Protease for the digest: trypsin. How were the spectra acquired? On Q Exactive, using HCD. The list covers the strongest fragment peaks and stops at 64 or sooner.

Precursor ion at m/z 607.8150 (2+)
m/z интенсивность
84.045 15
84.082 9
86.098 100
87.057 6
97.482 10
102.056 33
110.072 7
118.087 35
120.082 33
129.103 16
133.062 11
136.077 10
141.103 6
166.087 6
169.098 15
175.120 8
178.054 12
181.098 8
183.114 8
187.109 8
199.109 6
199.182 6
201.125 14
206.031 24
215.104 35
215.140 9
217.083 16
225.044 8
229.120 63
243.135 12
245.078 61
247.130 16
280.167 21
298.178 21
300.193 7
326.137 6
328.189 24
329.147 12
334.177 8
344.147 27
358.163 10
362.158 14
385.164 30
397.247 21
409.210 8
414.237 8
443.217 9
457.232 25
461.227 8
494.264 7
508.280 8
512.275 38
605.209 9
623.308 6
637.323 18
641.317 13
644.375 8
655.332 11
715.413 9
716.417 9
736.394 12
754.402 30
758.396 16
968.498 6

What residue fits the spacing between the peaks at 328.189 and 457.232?
The gap amounts to 129.043; the matching residue is glutamate (E) at residue mass 129.043.

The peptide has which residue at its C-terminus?
V, valine.

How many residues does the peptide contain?
11 residues.

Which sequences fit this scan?
VDLEPTVVDEV
ID confidence: very high

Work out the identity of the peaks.
- Imm-E-H2O, 84.045
- Imm-L/I, 86.098
- Imm-E, 102.056
- y1, 118.087
- int(PT-H2O), 181.098
- int(TV-H2O), 183.114
- a2, 187.109
- int(PT), 199.109
- int(TV), 201.125
- b2, 215.104
- int(LE-CO), 215.140
- int(DE-CO), 217.083
- y2-H2O, 229.120
- int(LE), 243.135
- int(DE), 245.078
- y2, 247.130
- int(PTV-H2O), 280.167
- int(PTV), 298.178
- a3, 300.193
- b3, 328.189
- y3-H2O, 344.147
- int(DLE), 358.163
- y3, 362.158
- int(PTVV), 397.247
- y4-H2O, 443.217
- b4, 457.232
- y4, 461.227
- int(PTVVD), 512.275
- b6-H2O, 637.323
- int(PTVVDE), 641.317
- b6, 655.332
- b7-H2O, 736.394
- b7, 754.402
- y7, 758.396
- b9, 968.498

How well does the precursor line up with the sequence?
Theory gives m/z 607.8112; the error is then +6.3 ppm.

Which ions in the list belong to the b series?
b2, b3, b4, b6, b7 and b9.

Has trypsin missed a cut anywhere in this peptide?
No.

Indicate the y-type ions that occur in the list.
y1, y2, y3, y4 and y7.